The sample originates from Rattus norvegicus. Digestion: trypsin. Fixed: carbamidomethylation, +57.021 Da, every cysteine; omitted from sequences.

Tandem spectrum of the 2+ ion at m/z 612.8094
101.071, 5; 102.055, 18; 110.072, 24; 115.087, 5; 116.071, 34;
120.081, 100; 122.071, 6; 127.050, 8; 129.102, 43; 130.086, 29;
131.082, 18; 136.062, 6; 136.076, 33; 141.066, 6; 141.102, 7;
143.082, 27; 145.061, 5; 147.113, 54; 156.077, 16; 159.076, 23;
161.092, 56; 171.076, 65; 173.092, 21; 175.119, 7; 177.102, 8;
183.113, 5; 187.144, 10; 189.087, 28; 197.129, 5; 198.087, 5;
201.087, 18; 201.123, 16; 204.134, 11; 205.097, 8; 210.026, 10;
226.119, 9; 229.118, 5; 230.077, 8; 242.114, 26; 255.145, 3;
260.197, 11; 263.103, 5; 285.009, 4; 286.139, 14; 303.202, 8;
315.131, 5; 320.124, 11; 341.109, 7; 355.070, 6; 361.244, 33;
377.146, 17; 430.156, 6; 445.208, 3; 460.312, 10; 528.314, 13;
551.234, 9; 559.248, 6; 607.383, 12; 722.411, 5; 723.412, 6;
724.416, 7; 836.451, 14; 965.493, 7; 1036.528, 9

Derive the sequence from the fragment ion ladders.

Precursor m/z = 612.8094, charge = 2+, neutral mass = 1223.604 Da.

The y-ion series, read from the C-terminus, with a start of 19.018 (water plus a proton):
y1 147.113: +128.095 = K
y2 260.197: +113.084 = L/I
y3 361.244: +101.047 = T
y4 460.312: +99.068 = V
y5 607.383: +147.071 = F
y6 722.411: +115.028 = D
y7 836.451: +114.040 = N
y8 965.493: +129.042 = E
y9 1036.528: +71.035 = A
MH+ minus the last y ion: 188.08 = a gap that could be S + T

Combined: <gap 188.08>AENDFVTLK. These steps give only the mass of each gap. Mass does not tell L from I, so L stands for either.

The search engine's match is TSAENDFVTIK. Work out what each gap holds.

The gap of 188.08 is TS, calculated 188.080.
The peptide's calculated mass is 1223.603 Da.

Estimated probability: 0.99
Explained peaks: 102.06 is E immonium; 120.08 is F immonium; 129.10 is y_1-H2O+; 130.09 is y_1-NH3+; 131.08 is int SA-CO; 141.07 is int SA-H2O; 147.11 is y_1+; 159.08 is int SA; 161.09 is a_2+; 171.08 is b_2-H2O+; 173.09 is int AE-CO; 183.11 is int VT-H2O; 189.09 is b_2+; 201.09 is int AE; 201.12 is int VT; 230.08 is int ND; 242.11 is b_3-H2O+; 260.20 is y_2+; 263.10 is int DF; 315.13 is int AEN; 361.24 is y_3+; 377.15 is int NDF; 430.16 is int AEND; 460.31 is y_4+; 607.38 is y_5+; 722.41 is y_6+; 836.45 is y_7+; 965.49 is y_8+; 1036.53 is y_9+